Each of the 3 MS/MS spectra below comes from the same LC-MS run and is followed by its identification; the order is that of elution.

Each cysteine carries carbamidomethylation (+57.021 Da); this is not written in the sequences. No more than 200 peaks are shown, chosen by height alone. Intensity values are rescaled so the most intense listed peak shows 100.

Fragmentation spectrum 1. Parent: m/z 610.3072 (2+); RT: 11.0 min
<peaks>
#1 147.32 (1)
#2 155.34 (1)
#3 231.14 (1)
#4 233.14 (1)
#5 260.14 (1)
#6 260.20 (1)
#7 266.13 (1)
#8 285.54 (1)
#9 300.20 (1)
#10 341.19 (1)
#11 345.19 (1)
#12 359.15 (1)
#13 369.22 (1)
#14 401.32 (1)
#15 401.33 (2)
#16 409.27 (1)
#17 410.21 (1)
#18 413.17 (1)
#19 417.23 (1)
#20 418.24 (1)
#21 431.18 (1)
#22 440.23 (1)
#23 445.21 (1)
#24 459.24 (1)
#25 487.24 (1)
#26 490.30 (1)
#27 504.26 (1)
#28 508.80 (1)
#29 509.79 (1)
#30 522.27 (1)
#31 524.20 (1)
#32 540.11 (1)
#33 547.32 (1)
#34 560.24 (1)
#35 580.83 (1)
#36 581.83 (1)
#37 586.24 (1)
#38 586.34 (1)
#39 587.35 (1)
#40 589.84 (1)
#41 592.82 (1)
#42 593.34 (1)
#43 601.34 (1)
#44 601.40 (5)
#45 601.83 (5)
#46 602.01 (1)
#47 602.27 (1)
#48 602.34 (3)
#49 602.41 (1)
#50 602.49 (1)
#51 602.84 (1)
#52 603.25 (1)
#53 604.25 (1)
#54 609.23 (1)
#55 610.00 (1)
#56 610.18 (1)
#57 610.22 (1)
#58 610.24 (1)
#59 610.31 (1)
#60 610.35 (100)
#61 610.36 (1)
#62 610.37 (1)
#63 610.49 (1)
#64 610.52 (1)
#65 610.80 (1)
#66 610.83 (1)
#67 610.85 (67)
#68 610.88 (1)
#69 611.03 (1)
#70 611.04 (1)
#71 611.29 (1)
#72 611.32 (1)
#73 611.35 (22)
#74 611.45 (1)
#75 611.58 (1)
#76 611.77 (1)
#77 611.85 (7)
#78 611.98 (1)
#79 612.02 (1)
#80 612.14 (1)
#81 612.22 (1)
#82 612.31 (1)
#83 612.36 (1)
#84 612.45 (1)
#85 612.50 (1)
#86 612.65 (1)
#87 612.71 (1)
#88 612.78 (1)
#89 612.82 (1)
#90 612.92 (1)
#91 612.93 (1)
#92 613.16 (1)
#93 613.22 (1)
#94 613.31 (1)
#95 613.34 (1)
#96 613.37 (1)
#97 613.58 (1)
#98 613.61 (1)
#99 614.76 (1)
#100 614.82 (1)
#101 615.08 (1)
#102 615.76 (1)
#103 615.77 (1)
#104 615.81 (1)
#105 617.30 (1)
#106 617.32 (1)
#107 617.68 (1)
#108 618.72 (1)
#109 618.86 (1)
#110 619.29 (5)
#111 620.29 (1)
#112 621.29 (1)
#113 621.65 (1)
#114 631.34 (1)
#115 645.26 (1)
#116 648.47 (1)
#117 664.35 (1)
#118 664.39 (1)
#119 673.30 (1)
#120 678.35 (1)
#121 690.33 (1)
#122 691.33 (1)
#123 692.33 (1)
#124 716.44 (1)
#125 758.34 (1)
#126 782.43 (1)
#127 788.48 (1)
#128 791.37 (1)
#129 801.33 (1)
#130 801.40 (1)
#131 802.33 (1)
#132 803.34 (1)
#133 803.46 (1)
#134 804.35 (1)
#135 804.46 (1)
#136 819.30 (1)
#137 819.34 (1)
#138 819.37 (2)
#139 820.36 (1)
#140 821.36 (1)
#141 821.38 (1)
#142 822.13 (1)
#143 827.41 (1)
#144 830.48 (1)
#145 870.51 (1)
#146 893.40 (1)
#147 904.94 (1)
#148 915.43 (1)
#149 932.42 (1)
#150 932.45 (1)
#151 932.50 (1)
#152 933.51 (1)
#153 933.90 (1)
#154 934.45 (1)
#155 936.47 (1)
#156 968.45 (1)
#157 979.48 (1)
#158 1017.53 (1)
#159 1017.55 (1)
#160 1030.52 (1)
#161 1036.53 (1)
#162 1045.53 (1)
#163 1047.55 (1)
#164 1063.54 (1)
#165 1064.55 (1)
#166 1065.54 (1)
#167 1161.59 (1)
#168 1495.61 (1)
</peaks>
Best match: RMESDAEILR (99%)
Modified residues: none; Chemical formula: C49H86N16O18S; Monoisotopic mass: 1218.6027 Da; Backbone bonds with an ion: 8 of 9; Stretches of unproven order: none
Ions assigned:
y3+ 401.33
y6+ 716.44
y8+ 932.50
y9+ 1063.54
b3+ 417.23
b4+ 504.26
b5+ 619.29
b6+ 690.33
b7+ 819.37
b7++ 410.21
b9+ 1045.53
b4-NH3+ 487.24
b6-NH3+ 673.30
b7-H2O+ 801.33
b7-NH3+ 802.33
a2+ 260.14
a7+ 791.37
a9+ 1017.53
b5+ isotope 620.29
b7-NH3+ isotope 803.34
b7+ isotope 820.36

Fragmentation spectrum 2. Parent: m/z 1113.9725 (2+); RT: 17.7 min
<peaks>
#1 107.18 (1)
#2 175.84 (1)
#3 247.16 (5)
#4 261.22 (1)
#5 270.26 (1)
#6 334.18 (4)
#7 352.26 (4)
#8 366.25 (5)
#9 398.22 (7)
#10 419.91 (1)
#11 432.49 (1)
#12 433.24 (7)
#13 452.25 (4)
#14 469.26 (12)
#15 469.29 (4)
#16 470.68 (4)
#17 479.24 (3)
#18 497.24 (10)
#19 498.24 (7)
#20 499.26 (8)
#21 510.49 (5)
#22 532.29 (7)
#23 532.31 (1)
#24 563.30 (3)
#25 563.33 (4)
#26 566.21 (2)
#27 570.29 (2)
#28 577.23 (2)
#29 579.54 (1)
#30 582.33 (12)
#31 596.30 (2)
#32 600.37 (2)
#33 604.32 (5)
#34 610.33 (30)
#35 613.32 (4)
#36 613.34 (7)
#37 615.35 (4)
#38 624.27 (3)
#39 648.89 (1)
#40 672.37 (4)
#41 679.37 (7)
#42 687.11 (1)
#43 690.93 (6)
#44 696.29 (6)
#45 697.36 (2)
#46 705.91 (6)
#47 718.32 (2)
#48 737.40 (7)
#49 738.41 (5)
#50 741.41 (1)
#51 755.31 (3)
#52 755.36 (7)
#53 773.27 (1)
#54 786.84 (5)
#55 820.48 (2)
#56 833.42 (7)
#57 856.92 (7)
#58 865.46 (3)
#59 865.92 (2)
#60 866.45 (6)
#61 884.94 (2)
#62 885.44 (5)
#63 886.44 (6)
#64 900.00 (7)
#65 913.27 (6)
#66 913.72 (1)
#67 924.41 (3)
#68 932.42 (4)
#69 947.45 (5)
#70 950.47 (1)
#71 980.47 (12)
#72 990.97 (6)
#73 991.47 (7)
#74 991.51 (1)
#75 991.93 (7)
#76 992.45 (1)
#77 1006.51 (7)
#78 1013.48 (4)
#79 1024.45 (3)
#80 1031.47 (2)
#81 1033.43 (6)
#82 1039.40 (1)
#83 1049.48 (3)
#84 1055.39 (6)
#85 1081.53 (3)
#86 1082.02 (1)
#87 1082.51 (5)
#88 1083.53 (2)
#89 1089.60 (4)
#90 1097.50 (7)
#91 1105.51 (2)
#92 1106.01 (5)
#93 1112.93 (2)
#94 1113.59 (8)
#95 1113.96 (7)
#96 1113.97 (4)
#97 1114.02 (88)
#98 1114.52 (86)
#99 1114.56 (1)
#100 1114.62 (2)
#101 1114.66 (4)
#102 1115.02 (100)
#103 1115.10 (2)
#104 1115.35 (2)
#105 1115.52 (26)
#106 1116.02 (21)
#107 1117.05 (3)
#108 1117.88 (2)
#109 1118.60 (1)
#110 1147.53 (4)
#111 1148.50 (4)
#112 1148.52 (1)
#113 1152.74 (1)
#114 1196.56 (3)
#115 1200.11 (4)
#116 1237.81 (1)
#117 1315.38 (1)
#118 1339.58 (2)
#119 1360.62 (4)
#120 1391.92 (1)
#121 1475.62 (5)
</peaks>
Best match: M[Oxidation]VSYISGNYDTDEGFDELR (99%)
Modified residues: oxidation on M1; Chemical formula: C95H139N23O37S; Monoisotopic mass: 2225.9423 Da; Backbone bonds with an ion: 10 of 18; Stretches of unproven order: M1-V2, G7-Y9, E13-F15, D16-R19
Ions assigned:
y4+ 532.29
y7+ 865.46
y8+ 980.47
y9+ 1081.53
y10+ 1196.56
y15++ 865.92
y16++ 947.45
y17++ 990.97
b2+ 247.16
b3+ 334.18
b4+ 497.24
b5+ 610.33
b6+ 697.36
b9+ 1031.47
y2-H2O+ 270.26
y6-H2O+ 718.32
b4-H2O+ 479.24
b9-H2O+ 1013.48
a4+ 469.26
a5+ 582.33
a10+ 1118.60

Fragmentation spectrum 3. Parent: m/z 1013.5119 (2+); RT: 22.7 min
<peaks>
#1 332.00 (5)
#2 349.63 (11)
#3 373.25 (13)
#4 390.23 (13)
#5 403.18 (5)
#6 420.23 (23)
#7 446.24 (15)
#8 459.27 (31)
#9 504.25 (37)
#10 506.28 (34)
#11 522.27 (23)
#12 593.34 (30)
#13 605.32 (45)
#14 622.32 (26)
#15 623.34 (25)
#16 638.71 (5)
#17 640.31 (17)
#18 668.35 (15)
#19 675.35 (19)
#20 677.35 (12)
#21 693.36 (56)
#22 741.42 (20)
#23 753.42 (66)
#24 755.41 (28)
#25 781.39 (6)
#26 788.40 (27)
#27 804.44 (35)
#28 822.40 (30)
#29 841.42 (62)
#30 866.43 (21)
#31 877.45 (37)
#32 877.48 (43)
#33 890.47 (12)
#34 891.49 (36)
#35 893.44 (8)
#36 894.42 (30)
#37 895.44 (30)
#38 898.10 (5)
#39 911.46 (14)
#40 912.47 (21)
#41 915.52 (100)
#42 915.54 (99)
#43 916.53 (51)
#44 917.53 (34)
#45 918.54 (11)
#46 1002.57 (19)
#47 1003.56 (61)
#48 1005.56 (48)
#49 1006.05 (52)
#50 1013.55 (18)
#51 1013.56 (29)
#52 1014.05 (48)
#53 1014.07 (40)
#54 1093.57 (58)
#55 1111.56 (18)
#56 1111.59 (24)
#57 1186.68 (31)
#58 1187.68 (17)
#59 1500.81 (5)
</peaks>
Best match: SFANTTAFALSPPVDGFVGK (90%)
Modified residues: none; Chemical formula: C94H140N22O28; Monoisotopic mass: 2025.0207 Da; Backbone bonds with an ion: 7 of 19; Stretches of unproven order: S1-N4, T6-A7, P12-K20
Ions assigned:
y9+ 915.52
y10+ 1002.57
y12+ 1186.68
y15++ 753.42
b4+ 420.23
b7+ 693.36
b9+ 911.46
b11+ 1111.59
b4-NH3+ 403.18
b5-NH3+ 504.25
b7-H2O+ 675.35
b8-H2O+ 822.40
b9-H2O+ 893.44
b9-NH3+ 894.42
b11-H2O+ 1093.57
b6-NH3+ or y6-NH3+ 605.32
b6+ or y6+ 622.32
y12+ isotope 1187.68

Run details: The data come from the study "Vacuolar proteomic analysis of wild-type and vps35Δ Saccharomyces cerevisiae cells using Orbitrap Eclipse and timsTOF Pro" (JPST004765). Species: Saccharomyces cerevisiae. Experimental condition: strain: BY4741; material: isolated vacuoles; genotype: vps35 deletion; time: stationary phase. The digestion used trypsin. Fragment m/z values are accurate only to about 0.5.